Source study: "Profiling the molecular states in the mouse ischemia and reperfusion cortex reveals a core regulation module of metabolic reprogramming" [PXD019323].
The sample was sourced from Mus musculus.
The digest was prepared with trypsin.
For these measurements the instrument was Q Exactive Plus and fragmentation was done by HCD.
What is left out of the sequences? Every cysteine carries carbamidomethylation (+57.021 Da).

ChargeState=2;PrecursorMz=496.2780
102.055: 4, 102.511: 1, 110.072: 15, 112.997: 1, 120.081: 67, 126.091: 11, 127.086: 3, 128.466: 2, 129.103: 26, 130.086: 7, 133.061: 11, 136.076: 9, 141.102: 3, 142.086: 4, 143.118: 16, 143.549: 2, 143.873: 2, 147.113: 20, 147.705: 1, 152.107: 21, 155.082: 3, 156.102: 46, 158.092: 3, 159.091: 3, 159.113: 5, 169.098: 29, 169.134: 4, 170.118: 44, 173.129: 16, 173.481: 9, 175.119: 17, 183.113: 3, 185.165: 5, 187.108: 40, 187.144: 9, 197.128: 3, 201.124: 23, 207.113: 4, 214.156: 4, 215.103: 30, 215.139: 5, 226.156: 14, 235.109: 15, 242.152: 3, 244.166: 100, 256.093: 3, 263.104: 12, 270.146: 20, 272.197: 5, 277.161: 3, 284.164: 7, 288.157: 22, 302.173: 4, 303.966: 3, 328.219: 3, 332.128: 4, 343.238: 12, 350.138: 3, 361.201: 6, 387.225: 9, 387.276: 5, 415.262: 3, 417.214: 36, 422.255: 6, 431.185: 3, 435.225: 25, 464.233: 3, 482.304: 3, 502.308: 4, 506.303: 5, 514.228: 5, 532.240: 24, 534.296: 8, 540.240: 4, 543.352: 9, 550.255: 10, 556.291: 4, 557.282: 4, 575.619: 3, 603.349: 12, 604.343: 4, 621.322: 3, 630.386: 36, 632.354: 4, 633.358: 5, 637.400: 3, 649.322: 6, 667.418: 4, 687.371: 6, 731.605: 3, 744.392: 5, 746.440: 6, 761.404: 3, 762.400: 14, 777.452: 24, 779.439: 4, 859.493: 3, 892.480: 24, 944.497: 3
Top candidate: VDFSK[Lactyl]VPK
Assignment confidence: strong
Mods: lactylation on K5; Monoisotopic mass: 990.5386 Da; Error: +2.9 ppm; From protein: Acetyl-CoA acetyltransferase, mitochondrial (Acat1, Q8QZT1); Residues: 256-263; Residues whose order the peaks leave open: none
Peak labels:
147.113 y1+
244.166 y2+
343.238 y3+
543.352 y4+
630.386 y5+
777.452 y6+
892.480 y7+
215.103 b2+
649.322 b5+
129.103 y1-H2O+
130.086 y1-NH3+
226.156 y2-H2O+
187.108 a2+
621.322 a5+
332.128 int(DFS-H2O)
350.138 int(DFS)
387.225 int(SK[Lactyl]V)
417.214 int(FSK[Lactyl]-H2O)
435.225 int(FSK[Lactyl])
534.296 int(FSK[Lactyl]V)
550.255 int(DFSK[Lactyl])
120.081 immonium F